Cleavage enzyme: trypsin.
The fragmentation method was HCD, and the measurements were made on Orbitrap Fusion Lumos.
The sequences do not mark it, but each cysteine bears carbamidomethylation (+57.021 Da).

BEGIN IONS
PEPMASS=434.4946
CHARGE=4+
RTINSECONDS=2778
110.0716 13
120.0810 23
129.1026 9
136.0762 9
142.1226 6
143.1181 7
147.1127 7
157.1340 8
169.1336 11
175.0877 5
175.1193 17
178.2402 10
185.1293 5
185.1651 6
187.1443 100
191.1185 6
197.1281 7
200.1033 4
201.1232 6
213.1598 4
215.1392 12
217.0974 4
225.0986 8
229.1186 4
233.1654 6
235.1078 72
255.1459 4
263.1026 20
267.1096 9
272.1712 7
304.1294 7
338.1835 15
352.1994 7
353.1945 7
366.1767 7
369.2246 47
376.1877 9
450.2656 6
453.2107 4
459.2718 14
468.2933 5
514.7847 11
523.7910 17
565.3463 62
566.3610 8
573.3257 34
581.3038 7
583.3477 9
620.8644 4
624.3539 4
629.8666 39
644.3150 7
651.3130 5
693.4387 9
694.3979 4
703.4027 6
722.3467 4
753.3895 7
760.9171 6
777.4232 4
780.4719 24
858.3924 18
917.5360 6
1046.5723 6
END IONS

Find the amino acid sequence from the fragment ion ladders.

Precursor: m/z 434.4946; charge: 4+; neutral mass: 1733.949 Da.

Series: y; read from: C-terminus; start: water plus a proton (19.018):
y1 175.1193: +156.1015 = R
y2 272.1712: +97.0519 = P
y3 369.2246: +97.0534 = P
y4 468.2933: +99.0687 = V
y5 565.3463: +97.0530 = P
y6 693.4387: +128.0924 = K
y7 780.4719: +87.0332 = S
y8 917.5360: +137.0641 = H
y9 1046.5723: +129.0363 = E
Mass difference, last y ion to MH+: 688.38 = an unread stretch

Reading, N- to C-terminus: [gap 688.38]EHSKPVPPR (unresolved stretches are given as masses).

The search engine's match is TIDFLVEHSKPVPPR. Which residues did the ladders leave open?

688.38: TIDFLV, 688.380 by calculation
The peptide's calculated mass is 1733.946 Da.

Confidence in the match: firm, 99%
Ions assigned: 187.1443 (a2), 235.1078 (int DF-CO), 565.3463 (y5), 369.2246 (y3), 629.8666 (y11 2+), 573.3257 (y10 2+), 780.4719 (y7), 120.0810 (immonium F), 263.1026 (int DF), 175.1193 (y1), 523.7910 (y9 2+), 459.2718 (y8 2+), 110.0716 (immonium H), 215.1392 (b2), 514.7847 (y9-H2O 2+), 693.4387 (y6), 376.1877 (int IDF), 267.1096 (int EH), 225.0986 (int HS), 353.1945 (int HSK), 366.1767 (int VEH), 272.1712 (y2), 352.1994 (y3-NH3), 197.1281 (b2-H2O), 917.5360 (y8), 760.9171 (y13 2+), 201.1232 (int ID-CO), 185.1651 (int LV-CO), 703.4027 (y12 2+), 450.2656 (y8-H2O 2+), 1046.5723 (y9), 468.2933 (y4), 694.3979 (y12-H2O 2+), 620.8644 (y11-H2O 2+), 213.1598 (int LV), 453.2107 (int VEHS), 229.1186 (int ID), 255.1459 (y2-NH3)